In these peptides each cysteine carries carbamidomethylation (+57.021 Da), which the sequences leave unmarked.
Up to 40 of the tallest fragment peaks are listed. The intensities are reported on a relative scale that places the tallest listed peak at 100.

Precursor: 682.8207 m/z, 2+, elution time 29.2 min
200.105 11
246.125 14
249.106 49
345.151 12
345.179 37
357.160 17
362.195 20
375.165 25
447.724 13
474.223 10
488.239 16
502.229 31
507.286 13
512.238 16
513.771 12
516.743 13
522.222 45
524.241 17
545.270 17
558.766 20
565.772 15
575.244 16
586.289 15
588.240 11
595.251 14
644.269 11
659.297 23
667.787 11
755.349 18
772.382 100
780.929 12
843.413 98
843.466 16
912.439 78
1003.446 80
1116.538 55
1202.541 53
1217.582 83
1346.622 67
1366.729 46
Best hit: KTDDAAGLACLTE, 0.99
Mods: only the fixed ones
Formula: C55H93N15O23S
Monoisotopic mass: 1363.6289 Da
Precursor error: -1.5 ppm
Intensity explained: 55%
Source protein: GumN superfamily protein (CCNA_00733, A0A0H3C5F2)
Position in protein: 200-212
Species: Caulobacter vibrioides
Neutral mass: 1363.627 Da
Peptide ends: one end was not made by the enzyme
Ions assigned: 249.106 -> y2 | 345.179 -> b3 | 362.195 -> y3 | 502.229 -> b10++ | 522.222 -> y4 | 558.766 -> b11++ | 575.244 -> y5-H2O | 659.297 -> b7 | 755.349 -> b8-NH3 | 772.382 -> b8 | 843.413 -> b9 | 1003.446 -> b10 | 1116.538 -> b11 | 1217.582 -> b12

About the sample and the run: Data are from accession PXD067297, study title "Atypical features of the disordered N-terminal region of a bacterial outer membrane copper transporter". The sample was taken from Caulobacter vibrioides NA1000. Recorded for this sample: strain: NA1000; medium: PYE. Digestion enzyme: trypsin. Instrument of acquisition: timsTOF Pro.